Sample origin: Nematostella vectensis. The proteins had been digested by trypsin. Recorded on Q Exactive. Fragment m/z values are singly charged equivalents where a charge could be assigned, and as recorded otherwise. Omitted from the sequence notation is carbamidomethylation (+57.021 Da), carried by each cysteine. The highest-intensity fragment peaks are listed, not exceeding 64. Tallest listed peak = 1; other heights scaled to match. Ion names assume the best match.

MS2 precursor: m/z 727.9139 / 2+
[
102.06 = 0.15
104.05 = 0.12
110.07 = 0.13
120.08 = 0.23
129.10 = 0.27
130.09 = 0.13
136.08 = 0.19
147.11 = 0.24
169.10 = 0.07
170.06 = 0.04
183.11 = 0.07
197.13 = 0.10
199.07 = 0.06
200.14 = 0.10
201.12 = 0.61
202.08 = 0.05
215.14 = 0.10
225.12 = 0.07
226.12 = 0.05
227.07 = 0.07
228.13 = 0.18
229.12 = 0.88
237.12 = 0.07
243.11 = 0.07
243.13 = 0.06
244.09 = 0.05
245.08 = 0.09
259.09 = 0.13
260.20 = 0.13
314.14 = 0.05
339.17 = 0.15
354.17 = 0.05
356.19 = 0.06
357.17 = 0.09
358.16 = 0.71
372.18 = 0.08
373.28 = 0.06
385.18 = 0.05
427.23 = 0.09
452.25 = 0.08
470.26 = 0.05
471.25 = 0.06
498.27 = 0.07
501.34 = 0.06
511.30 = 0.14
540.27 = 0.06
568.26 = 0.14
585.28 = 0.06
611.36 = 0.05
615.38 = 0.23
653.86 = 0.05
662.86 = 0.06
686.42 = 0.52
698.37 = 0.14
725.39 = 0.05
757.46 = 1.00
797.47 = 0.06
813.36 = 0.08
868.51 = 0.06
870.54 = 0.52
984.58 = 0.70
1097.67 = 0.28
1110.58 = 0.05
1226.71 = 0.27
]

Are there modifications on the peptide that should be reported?
No modification to report.

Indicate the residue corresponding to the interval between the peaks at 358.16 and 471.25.
Measured gap 113.09 versus residue mass 113.08: a match to leucine or isoleucine (L/I).

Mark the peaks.
ion	m/z
Imm-E	102.06
y1-H2O+	129.10
y1-NH3+	130.09
y1+	147.11
int(LN-CO)	200.14
a2+	201.12
int(EL-CO)	215.14
int(EL-H2O)	225.12
int(LN)	228.13
b2+	229.12
int(NQ)	243.11
int(EL)	243.13
int(EE)	259.09
y2+	260.20
int(ANQ)	314.14
int(ELN-H2O)	339.17
int(EEL-H2O)	354.17
int(NQL)	356.19
int(ELN)	357.17
b3+	358.16
int(EEL)	372.18
y3+	373.28
int(AANQ)	385.18
b4+	471.25
y4+	501.34
b5-NH3+	568.26
b5+	585.28
y5+	615.38
y6+	686.42
b6+	698.37
y7+	757.46
y8+	870.54
y9+	984.58
y10+	1097.67
y11+	1226.71

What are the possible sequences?
VEELNLAANQLLK [very strong]